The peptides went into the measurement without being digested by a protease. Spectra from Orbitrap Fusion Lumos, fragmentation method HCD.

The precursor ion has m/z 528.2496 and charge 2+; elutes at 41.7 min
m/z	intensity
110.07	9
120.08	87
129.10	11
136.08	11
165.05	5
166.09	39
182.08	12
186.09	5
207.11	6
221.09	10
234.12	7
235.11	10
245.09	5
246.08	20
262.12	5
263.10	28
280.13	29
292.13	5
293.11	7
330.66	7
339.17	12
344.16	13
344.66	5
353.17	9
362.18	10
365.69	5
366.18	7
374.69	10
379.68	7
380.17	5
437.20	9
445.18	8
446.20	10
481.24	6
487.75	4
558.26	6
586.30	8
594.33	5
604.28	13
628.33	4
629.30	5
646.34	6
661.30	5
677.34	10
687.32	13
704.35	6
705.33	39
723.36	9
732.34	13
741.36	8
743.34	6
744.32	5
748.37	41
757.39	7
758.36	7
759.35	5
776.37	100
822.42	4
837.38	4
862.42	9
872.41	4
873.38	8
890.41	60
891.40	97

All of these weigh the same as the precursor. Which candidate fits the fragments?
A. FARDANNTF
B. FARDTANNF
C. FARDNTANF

(C)
How many b and y ions match? 3 for A, 5 for B and 8 for C.

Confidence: confident, 99%
What each peak is: 166.09 is y1, 280.13 is y2, 837.38 is y7, 604.28 is b5, 705.33 is b6, 353.17 is b6++, 776.37 is b7, 890.41 is b8, 262.12 is y2-H2O, 263.10 is y2-NH3, 891.40 is y8-NH3, 446.20 is y8-NH3++, 687.32 is b6-H2O, 344.16 is b6-H2O++, 344.66 is b6-NH3++, 758.36 is b7-H2O, 379.68 is b7-H2O++, 380.17 is b7-NH3++, 872.41 is b8-H2O, 873.38 is b8-NH3, 437.20 is b8-NH3++, 677.34 is a6, 748.37 is a7, 862.42 is a8, 186.09 is int(AN), 120.08 is imm. F